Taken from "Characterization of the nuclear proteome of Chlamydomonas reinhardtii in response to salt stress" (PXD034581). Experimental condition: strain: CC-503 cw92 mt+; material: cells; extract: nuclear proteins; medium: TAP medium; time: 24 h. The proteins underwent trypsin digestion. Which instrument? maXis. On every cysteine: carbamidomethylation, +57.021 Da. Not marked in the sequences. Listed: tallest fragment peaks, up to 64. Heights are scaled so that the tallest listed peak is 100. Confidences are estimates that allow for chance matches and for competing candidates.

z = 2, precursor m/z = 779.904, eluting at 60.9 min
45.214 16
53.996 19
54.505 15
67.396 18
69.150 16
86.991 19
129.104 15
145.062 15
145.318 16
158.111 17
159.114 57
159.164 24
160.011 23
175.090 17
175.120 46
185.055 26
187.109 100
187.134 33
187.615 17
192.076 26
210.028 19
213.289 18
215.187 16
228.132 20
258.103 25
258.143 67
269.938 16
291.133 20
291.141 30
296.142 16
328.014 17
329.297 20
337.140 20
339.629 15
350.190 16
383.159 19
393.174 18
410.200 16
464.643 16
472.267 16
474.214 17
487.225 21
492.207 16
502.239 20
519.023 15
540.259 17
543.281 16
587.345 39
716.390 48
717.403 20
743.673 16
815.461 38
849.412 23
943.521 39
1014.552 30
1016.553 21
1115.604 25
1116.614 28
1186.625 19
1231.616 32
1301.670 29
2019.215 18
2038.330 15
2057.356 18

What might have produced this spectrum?
SVAADTAQVEALIDR - 99%

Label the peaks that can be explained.
187.109 is b2, 258.143 is b3, 159.114 is a2, 716.390 is y6, 175.120 is y1, 587.345 is y5, 943.521 is y8, 815.461 is y7, 1014.552 is y9, 1301.670 is y12, 1116.614 is y10 isotope, 1115.604 is y10, 472.267 is y8++